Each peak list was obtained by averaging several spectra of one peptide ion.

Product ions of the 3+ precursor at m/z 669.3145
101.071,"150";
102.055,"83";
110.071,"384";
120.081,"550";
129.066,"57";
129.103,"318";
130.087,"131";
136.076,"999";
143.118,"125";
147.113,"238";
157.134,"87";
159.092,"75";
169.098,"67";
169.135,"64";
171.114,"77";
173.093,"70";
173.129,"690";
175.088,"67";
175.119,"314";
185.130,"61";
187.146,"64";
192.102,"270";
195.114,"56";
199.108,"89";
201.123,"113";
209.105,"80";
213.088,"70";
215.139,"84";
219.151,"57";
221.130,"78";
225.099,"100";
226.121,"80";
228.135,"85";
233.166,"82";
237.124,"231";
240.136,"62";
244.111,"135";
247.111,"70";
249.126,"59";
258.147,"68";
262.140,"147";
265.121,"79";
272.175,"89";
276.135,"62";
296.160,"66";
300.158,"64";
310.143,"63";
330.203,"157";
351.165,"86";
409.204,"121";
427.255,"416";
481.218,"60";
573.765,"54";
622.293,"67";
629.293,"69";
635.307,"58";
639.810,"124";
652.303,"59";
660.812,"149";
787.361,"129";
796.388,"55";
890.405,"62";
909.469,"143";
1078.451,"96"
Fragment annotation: y(1) +K (147.113), y(2) +D (262.140), y(3) +F (409.204), y(5) +GY (629.293), y(7) +GT (787.361), b(2) +YT (265.121), y(1)-H2O (129.103), y(1)-NH3 (130.087), b(2)-H2O (247.111), a(2) (237.124), int VGT-H2O (240.136), int VGT (258.147), int SHQQ (481.218), Q immonium (101.071), E immonium (102.055), H immonium (110.071), F immonium (120.081), Y immonium (136.076)
Best hit: YTFVSHQQEVGTGYFDK
Posterior probability: 0.90
Molecular formula: C92H128N22O29
Calculated mass: 2004.9218 Da
Explained intensity: 43%
Protein: Isocitrate lyase (aceA, P0A9G6)
Location: 394-410
Protein's organism: Escherichia coli
Order taken from the database: Y1-T2, F3-V10, G11-T12, G13-Y14

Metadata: The origin of the sample is Escherichia coli. The experiment used HCD for fragmentation.